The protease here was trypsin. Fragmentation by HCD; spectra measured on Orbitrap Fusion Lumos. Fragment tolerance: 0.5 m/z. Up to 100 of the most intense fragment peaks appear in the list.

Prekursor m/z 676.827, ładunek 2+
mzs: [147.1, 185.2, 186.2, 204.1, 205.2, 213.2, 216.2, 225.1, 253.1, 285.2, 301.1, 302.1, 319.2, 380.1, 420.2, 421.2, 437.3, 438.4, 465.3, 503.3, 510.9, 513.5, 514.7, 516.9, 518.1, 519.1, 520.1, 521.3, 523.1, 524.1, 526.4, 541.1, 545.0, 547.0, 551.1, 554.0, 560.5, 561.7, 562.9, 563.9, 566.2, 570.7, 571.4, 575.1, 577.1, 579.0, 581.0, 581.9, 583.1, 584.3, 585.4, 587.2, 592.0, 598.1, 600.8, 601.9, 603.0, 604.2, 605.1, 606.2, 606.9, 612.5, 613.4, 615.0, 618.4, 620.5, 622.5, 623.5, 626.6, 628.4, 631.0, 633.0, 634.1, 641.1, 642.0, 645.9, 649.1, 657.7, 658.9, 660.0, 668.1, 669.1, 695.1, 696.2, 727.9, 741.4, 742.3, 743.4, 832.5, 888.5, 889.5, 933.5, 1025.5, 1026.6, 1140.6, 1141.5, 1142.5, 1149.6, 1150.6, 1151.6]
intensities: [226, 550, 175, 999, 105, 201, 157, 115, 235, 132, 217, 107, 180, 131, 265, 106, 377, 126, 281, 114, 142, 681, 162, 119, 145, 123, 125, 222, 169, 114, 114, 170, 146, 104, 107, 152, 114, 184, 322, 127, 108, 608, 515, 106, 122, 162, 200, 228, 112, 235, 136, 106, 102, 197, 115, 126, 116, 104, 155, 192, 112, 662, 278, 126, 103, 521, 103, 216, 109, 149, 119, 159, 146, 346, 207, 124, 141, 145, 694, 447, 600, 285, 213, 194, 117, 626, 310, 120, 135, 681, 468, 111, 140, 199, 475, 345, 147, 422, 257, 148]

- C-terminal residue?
  It is lysine (K).

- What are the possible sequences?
  * LVDHFGYTTDGK, probability 99%

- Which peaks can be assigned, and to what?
  m/z 147.1: y1
m/z 204.1: y2
m/z 319.2: y3
m/z 420.2: y4
m/z 521.3: y5
m/z 741.4: y7
m/z 888.5: y8
m/z 1025.5: y9
m/z 513.5: y9++
m/z 1140.6: y10
m/z 570.7: y10++
m/z 620.5: y11++
m/z 213.2: b2
m/z 465.3: b4
m/z 612.5: b5
m/z 832.5: b7
m/z 933.5: b8
m/z 1149.6: b10
m/z 503.3: y5-H2O
m/z 185.2: a2
m/z 437.3: a4
m/z 584.3: a5
m/z 668.1: prec-H2O++
m/z 421.2: y4 isotope
m/z 613.4: b5 isotope
m/z 742.3: y7 isotope
m/z 889.5: y8 isotope
m/z 1141.5: y10 isotope
m/z 1150.6: b10 isotope

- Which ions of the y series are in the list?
  y1, y2, y3, y4, y5, y7, y8, y9, y10 and y11.

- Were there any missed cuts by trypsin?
  Count: 0.

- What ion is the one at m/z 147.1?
  The peak at m/z 147.1 comes from y1, that is, the last residue (K), charge 1+.